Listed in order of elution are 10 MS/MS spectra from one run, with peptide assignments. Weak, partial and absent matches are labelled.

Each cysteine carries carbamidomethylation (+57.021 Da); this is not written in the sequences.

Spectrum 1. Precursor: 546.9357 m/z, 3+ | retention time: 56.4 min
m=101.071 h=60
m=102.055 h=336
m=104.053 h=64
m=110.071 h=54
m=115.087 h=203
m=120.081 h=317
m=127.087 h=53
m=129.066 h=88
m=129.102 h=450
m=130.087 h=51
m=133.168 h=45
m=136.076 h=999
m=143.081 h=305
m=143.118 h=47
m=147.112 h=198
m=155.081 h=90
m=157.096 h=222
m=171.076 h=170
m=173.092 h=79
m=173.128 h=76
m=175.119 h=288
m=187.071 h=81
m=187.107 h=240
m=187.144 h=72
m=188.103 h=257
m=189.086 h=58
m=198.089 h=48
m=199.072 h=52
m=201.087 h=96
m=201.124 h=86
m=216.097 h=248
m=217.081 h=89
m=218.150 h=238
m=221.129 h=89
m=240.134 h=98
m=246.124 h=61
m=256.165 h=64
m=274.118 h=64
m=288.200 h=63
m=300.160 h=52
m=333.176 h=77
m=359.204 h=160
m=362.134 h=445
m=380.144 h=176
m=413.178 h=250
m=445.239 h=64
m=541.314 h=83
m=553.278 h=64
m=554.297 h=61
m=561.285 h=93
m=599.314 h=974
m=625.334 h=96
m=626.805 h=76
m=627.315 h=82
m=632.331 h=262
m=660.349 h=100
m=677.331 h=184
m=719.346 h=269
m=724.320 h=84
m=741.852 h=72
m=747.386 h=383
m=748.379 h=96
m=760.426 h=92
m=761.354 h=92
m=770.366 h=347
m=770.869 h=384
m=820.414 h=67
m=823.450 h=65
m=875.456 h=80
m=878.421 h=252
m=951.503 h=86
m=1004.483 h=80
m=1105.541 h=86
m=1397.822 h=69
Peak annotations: nothing assigned
Sequence: no peptide assigned

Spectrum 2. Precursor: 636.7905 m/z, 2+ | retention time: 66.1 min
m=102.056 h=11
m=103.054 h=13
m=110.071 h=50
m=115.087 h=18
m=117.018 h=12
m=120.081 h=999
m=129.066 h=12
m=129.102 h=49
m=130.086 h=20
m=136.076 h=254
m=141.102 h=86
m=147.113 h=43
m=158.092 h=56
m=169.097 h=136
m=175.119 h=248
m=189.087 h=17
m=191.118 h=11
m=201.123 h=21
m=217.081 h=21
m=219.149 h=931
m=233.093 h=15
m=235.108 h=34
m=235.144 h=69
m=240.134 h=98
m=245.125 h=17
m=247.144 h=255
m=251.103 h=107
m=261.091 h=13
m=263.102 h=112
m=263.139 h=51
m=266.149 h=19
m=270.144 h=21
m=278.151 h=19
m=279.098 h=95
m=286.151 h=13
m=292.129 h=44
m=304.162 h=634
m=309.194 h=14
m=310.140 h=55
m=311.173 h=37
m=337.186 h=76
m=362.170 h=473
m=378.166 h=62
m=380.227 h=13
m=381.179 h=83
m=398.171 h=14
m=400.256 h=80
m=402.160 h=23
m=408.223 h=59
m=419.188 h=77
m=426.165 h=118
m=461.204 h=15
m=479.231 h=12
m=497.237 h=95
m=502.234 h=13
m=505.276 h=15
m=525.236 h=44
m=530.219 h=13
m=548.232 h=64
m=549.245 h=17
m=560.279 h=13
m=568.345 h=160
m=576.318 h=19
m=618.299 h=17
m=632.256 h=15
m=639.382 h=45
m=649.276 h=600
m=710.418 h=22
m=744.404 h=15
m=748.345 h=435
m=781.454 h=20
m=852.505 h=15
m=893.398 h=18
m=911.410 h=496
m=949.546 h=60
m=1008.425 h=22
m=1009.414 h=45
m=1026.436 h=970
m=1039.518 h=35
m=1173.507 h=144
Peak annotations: nothing assigned
Sequence: unassigned

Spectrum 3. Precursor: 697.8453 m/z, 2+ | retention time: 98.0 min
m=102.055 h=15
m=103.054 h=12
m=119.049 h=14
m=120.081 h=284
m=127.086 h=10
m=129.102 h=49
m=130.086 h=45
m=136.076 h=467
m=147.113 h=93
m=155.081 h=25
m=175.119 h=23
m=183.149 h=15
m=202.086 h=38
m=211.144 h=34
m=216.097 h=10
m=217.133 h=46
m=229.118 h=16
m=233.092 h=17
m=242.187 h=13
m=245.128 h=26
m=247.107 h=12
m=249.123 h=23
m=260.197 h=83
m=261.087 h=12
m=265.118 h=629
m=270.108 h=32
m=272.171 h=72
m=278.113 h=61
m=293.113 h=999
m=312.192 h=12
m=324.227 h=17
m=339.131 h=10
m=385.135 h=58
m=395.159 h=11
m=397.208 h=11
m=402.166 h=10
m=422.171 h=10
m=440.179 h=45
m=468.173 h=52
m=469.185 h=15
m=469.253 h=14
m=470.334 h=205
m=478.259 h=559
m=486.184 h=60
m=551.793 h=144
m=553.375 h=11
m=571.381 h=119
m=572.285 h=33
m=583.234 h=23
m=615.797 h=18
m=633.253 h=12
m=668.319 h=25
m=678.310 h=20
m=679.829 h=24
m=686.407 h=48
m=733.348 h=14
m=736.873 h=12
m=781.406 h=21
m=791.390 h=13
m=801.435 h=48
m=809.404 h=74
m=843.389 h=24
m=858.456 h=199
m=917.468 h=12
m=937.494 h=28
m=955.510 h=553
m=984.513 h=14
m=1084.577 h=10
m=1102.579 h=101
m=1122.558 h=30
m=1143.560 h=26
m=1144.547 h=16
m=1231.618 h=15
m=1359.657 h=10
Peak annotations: nothing assigned
Sequence: no reliable match

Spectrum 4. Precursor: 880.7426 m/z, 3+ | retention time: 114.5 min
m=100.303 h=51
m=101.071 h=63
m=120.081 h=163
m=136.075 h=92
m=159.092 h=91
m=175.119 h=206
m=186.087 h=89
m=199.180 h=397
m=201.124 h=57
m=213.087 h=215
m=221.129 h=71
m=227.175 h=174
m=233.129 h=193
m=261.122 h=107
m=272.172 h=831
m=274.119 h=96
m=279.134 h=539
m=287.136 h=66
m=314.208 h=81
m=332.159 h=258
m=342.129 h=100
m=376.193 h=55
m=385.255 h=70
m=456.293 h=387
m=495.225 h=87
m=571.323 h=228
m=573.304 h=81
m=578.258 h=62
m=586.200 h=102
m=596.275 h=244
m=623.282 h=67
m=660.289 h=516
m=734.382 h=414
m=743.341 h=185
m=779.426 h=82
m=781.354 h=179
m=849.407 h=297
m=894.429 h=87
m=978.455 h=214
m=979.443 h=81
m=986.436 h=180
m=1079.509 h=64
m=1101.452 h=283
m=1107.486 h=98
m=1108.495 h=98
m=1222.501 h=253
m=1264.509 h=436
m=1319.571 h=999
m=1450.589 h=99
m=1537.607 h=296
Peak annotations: 175.12: y1 +R, 272.17: y2 +P, 385.26: y3 +I, 456.29: y4 +A, 571.32: y5 +D, 734.38: y6 +Y, 849.41: y7 +D, 978.46: y8 +E, 1107.49: y9 +E, 1222.50: y10 +D, 1319.57: y11 +P, 660.29: y11²⁺, 573.30: b6, 101.07: a2, 186.09: int GQ, 213.09: int PD, 233.13: int PY-CO, 261.12: int PY, 332.16: int PYA, 342.13: int PDE, 495.23: int PYAY, 586.20: int PDEED, 136.08: imm. Y, 1108.50: y9+i
Sequence: GALPYAYTAN[+0.9840]LGQPDEEDYDAIPR
Confidence in the match: 0.70
Lower-ranked matches: GALPYAYTANLGQ[+0.9840]PDEEDYDAIPR - 0.15; GALPYAYTANLGQPDEEDYDAIPR as its M+1 isotope - 0.05
Deamidation and a 13C precursor both add about 1 Da.

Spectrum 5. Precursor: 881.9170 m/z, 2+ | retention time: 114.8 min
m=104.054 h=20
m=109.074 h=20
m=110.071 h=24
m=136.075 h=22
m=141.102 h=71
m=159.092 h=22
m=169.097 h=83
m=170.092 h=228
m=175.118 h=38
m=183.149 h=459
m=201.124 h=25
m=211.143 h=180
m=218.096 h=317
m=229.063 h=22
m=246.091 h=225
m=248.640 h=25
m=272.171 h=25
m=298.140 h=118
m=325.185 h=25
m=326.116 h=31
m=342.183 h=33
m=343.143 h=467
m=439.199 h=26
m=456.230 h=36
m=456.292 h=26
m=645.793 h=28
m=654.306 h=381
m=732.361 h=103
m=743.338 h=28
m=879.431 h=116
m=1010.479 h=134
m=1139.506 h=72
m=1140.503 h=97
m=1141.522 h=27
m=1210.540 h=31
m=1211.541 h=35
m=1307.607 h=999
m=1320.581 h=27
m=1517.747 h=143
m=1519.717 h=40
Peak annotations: 175.12: y1 +R, 1010.48: y8, 1139.51: y9 +E, 1210.54: y10 +A, 1307.61: y11 +P, 654.31: y11²⁺, 1517.75: y13 +PI, 246.09: b2 +NM, 343.14: b3 +P, 456.23: b4 +I, 645.79: y11-NH3²⁺, 229.06: b2-NH3, 326.12: b3-NH3, 439.20: b4-NH3, 218.10: a2, 141.10: int PA-CO, 169.10: int PA, 183.15: int PI-CO, 211.14: int PI, 298.14: int PAE, 342.18: int MPI, 104.05: imm. M, 1140.50: y9+i, 1211.54: y10+i
Sequence: NMPIPAEM[+15.9949]FAQQAE[+14.0157]R
Confidence in the match: 0.80
Lower-ranked matches: other - 0.20

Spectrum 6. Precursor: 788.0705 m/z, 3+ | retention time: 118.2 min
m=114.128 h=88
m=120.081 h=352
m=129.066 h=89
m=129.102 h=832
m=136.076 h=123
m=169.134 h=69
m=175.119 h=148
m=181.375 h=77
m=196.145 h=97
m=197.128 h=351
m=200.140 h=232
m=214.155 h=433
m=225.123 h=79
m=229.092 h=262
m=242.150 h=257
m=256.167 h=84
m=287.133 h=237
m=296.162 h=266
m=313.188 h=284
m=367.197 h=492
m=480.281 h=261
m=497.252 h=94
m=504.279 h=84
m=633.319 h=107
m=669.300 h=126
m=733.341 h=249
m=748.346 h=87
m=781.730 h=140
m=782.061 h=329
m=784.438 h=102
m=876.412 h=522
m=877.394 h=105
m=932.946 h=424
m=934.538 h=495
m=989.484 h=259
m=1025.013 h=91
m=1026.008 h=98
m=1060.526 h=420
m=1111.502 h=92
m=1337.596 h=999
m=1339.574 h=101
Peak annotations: 175.12: y1 +R, 504.28: y4 +TLD, 633.32: y5 +E, 748.35: y6 +D, 1111.50: y9 +ESF, 1337.60: y11 +PE, 669.30: y11²⁺, 733.34: y12²⁺ +K, 876.41: y16²⁺, 932.95: y17²⁺ +L, 989.48: y18²⁺ +L, 1025.01: y19²⁺ +A, 1060.53: y20²⁺ +A, 242.15: b2 +QL, 313.19: b3 +A, 877.39: y7-H2O, 225.12: b2-NH3, 296.16: b3-NH3, 367.20: b4-NH3, 480.28: b5-NH3, 214.16: a2, 781.73: precursor-H2O³⁺, 782.06: precursor-NH3³⁺, 200.14: int AK, 256.17: int LAA, 287.13: int GGTA, 120.08: imm. F
Sequence: QLAALLGGTAKPEESFDETLDR as its M+1 isotope
Confidence in the match: 0.99
Lower-ranked matches: none
PTMs: none
Monoisotopic mass: 2360.1860 Da
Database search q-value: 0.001

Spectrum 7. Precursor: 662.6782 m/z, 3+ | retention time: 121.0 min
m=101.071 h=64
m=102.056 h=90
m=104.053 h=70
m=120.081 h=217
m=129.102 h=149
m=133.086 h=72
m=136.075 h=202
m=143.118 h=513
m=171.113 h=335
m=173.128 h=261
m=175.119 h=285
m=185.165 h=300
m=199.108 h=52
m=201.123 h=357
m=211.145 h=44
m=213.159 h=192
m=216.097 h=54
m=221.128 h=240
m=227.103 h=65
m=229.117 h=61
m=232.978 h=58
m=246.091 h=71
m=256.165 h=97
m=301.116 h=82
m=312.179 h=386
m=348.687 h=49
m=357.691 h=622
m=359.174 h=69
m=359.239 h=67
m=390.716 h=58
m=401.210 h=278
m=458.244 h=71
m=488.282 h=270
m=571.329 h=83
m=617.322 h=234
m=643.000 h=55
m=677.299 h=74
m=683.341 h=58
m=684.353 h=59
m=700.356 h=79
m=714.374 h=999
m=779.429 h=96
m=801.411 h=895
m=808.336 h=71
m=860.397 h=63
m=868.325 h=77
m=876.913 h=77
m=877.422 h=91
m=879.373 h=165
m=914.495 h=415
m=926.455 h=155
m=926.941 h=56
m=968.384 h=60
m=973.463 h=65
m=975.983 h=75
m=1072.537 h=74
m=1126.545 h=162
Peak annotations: 175.12: y1 +R, 359.24: y3 +AI, 488.28: y4 +E, 617.32: y5 +E, 714.37: y6 +P, 357.69: y6²⁺, 401.21: y7²⁺ +S, 914.50: y8 +I, 213.16: b2 +LV, 458.24: b4 +MN, 571.33: b5 +I, 700.36: b6 +E, 801.41: b7 +T, 973.46: b9 +N[+0.9840]G, 1072.54: b10 +V, 348.69: y6-H2O²⁺, 683.34: b6-NH3, 185.17: a2, 173.13: int IS-CO, 199.11: int PE-CO, 201.12: int IS, 227.10: int PE, 246.09: int MN, 359.17: int MNI, 102.06: imm. E, 104.05: imm. M
Sequence: LVMNIETN[+0.9840]GVISPEEAIR
Confidence in the match: 0.90
Lower-ranked matches: none
PTMs: deamidation on N8
Monoisotopic mass: 1985.0139 Da
Precursor mass error: -0.6 ppm

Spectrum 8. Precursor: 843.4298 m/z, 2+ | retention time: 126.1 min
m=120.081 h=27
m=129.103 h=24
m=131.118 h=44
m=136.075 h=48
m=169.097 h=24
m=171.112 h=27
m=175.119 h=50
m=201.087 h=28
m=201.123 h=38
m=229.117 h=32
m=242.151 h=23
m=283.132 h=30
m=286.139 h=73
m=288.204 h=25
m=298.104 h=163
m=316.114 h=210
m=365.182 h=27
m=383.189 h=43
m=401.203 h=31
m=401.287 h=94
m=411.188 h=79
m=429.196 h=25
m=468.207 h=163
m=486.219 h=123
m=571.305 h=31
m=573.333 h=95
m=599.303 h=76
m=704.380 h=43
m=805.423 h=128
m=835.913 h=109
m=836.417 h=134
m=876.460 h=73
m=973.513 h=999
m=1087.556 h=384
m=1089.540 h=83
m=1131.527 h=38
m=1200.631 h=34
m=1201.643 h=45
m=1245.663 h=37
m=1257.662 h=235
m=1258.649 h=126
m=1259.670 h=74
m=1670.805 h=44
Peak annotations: nothing assigned
Sequence: none found

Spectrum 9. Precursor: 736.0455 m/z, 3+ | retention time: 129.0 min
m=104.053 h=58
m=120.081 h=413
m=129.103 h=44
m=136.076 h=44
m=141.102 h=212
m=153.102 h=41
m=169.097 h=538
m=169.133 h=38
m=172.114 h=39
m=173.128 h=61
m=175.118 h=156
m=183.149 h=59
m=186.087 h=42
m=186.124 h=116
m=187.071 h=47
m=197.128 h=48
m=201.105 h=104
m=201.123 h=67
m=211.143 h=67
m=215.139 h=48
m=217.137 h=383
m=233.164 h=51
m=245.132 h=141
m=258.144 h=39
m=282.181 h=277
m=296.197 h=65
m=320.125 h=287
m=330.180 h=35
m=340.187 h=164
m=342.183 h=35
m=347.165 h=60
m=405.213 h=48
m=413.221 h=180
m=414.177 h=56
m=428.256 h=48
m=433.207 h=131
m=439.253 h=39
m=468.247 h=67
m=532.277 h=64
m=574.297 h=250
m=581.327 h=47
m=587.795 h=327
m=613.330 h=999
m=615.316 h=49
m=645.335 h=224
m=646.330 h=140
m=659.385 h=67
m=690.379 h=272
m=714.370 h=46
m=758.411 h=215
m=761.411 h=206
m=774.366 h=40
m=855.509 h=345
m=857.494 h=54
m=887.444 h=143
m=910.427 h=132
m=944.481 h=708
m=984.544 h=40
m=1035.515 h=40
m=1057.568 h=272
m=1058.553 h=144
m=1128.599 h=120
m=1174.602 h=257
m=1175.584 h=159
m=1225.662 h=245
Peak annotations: 690.38: y7, 761.41: y8 +A, 1174.60: y12, 587.80: y12²⁺, 320.13: b3 +GDF, 433.21: b4 +I, 532.28: b5 +V, 1128.60: b11, 129.10: y1-H2O, 405.21: a4, 186.09: int AGG, 258.14: int TVG, 104.05: imm. M, 120.08: imm. F
Sequence: GDFIVLTVGEPMGQAGGTNTLK as its M+1 isotope
Confidence in the match: 0.75
Lower-ranked matches: other - 0.25

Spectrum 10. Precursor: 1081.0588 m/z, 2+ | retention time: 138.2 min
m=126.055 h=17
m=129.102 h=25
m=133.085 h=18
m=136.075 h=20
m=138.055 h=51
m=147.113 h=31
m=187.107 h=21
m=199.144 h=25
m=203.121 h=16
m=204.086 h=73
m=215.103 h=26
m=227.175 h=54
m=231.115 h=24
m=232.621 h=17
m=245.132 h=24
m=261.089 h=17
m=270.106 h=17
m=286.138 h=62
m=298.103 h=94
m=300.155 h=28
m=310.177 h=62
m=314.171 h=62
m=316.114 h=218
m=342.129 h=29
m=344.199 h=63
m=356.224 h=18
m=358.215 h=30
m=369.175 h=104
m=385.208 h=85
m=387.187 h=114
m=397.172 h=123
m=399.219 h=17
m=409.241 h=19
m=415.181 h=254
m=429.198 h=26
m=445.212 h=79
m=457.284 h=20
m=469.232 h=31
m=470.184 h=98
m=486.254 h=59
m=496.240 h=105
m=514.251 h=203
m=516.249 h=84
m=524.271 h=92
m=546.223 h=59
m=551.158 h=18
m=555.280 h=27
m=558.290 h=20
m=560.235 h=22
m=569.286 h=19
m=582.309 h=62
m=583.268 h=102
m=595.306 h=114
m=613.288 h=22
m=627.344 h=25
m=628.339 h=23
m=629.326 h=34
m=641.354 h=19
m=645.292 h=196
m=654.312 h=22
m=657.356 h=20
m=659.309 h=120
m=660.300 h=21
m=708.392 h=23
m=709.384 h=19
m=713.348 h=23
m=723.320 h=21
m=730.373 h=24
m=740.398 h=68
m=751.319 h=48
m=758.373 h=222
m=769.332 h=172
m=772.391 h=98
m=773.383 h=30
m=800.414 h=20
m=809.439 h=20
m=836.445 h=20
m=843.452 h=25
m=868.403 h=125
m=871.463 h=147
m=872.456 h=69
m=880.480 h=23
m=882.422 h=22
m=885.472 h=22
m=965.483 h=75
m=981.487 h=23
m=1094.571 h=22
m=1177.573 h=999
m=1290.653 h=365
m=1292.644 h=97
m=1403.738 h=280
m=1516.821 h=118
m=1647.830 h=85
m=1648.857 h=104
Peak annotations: nothing assigned
Sequence: no peptide assigned

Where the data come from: Proteins were digested with trypsin. Instrument: Q Exactive HF, HCD.